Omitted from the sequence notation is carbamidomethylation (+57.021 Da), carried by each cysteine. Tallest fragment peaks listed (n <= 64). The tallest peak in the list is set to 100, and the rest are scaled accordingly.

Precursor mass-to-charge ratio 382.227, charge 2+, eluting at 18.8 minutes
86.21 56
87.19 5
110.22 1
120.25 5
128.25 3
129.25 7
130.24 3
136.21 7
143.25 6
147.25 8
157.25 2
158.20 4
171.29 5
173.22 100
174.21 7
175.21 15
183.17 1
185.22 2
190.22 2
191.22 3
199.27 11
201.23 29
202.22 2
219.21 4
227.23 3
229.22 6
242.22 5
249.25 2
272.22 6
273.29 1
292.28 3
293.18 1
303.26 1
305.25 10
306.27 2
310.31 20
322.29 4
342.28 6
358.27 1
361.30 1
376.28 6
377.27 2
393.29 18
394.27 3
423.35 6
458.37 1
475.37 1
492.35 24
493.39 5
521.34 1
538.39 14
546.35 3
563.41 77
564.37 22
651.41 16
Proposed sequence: SLAVAFR (secure, 99%)
Modifications: none
Molecular formula: C35H58N10O9
Monoisotopic mass: 762.4388 Da
Intensity explained: 70%
Cleavages seen: 5 of 6
Protein match: Imidazoleglycerol-phosphate dehydratase (hisB, A9A5X3)
Location: 170-176
Protein's organism: Nitrosopumilus maritimus
Observed mass: 762.439 Da
Order not fixed by the main ion series: S1-L2
What each peak is:
m/z 175.21: y1
m/z 322.29: y2
m/z 393.29: y3
m/z 492.35: y4
m/z 563.41: y5
m/z 201.23: b2
m/z 272.22: b3
m/z 157.25: y1-H2O
m/z 158.20: y1-NH3
m/z 305.25: y2-NH3
m/z 376.28: y3-NH3
m/z 546.35: y5-NH3
m/z 173.22: a2
m/z 86.21: L/I immonium
m/z 120.25: F immonium
m/z 377.27: y3-NH3 M+1
m/z 394.27: y3 M+1
m/z 493.39: y4 M+1
m/z 564.37: y5 M+1

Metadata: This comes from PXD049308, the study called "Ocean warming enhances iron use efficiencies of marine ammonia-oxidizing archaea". This one is from Nitrosopumilus maritimus SCM1. The digesting enzyme was trypsin. Which instrument? Orbitrap Fusion. Low-resolution MS/MS; allow 0.5 m/z on fragment masses.